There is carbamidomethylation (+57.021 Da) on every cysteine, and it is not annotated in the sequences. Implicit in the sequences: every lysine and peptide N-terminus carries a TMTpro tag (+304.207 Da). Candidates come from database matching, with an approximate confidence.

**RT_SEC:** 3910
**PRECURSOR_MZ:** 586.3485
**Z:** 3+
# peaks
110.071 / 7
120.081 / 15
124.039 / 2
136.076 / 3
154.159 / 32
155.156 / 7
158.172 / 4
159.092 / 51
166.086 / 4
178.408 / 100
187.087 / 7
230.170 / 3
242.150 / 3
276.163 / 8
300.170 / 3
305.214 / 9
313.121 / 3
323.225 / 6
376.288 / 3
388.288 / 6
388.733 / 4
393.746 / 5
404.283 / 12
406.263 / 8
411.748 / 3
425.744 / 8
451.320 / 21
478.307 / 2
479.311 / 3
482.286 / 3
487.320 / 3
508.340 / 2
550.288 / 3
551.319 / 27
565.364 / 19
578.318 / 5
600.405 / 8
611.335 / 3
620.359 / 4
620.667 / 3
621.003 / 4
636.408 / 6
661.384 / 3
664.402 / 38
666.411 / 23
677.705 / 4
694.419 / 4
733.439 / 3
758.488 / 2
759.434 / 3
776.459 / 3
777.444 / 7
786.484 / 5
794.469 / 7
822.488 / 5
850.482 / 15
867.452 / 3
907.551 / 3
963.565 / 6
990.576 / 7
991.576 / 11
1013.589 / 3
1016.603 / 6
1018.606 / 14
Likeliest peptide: VM(+15.99)LWLQTNK (very high, 99%)
PTMs: oxidation on M2 | Molecular formula: C68[13C]14H135N15[15N]4O20S | Monoisotopic mass: 1756.0203 Da | Matched intensity: 46% | Backbone bonds with an ion: 8 of 8 | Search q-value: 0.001 | Order not fixed by the main ion series: none
Peak assignments:
y1+ 451.320
y2+ 565.364
y3+ 666.411
y4+ 794.469
y5+ 907.551
b1+ 404.283
b2+ 551.319
b3+ 664.402
b4+ 850.482
b5+ 963.565
y4-H2O+ 776.459
y4-NH3+ 777.444
y4-H2O++ 388.733
b2-CH4SO+ 487.320
b3-CH4SO+ 600.405
b4-CH4SO+ 786.484
a1+ 376.288
a3+ 636.408
a4+ 822.488
internal LQ 242.150
internal LW 300.170
Imm-W 159.092
cleaved tag 305.214

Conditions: Organism(s): Homo sapiens. Experimental condition: strain: HCT116; material: cell lysate; extract: soluble fraction after 48-58 °C heat gradient; multiplexed treatments: water control, O-acetyl-ADP-ribose, ADP-ribose, nicotinamide, NAD, AMP (1 mM each). Cleaved with trypsin. Instrument used: Orbitrap Fusion Lumos. Fragmentation used: HCD.